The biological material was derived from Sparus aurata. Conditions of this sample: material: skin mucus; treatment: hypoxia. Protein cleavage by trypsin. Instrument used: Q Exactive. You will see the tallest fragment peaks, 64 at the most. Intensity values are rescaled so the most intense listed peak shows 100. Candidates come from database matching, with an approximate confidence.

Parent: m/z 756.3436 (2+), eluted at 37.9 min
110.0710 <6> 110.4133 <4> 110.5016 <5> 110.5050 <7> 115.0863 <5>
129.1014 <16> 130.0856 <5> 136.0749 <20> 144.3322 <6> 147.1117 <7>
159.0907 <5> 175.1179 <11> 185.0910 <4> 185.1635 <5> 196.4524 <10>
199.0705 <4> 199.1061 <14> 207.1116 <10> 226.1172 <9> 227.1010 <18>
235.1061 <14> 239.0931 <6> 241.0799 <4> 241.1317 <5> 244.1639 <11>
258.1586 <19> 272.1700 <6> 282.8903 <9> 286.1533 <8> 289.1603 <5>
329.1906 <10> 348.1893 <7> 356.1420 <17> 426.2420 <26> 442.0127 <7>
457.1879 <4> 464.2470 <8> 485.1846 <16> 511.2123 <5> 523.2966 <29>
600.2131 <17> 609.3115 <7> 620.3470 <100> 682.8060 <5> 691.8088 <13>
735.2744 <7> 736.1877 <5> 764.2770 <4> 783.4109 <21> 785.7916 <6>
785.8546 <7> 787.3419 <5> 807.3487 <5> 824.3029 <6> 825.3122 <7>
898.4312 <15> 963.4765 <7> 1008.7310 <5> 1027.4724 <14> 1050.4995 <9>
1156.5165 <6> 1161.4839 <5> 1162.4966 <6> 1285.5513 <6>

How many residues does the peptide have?
Residues: 13.

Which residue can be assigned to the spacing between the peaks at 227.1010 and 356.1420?
That is a gap of 129.0410, so it matches glutamate (E) (residue mass 129.0426).

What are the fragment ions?
175.1179  y1+
329.1906  y3+
426.2420  y4+
523.2966  y5+
620.3470  y6+
783.4109  y7+
898.4312  y8+
1027.4724  y9+
1156.5165  y10+
1285.5513  y11+
227.1010  b2+
356.1420  b3+
485.1846  b4+
199.1061  a2+
457.1879  a4+
136.0749  imm. Y

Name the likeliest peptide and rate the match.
{"PEEEEDYPPPPGR": 0.90}

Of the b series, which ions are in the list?
b2, b3 and b4.

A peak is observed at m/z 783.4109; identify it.
At m/z 783.4109: y7+, corresponding to the last 7 residues (YPPPPGR), charge 1+.

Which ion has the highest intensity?
m/z 620.3470: y6+, the last 6 residues (PPPPGR), charge 1+.

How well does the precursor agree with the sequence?
A theoretical m/z of 756.3361 puts the error at +9.9 ppm.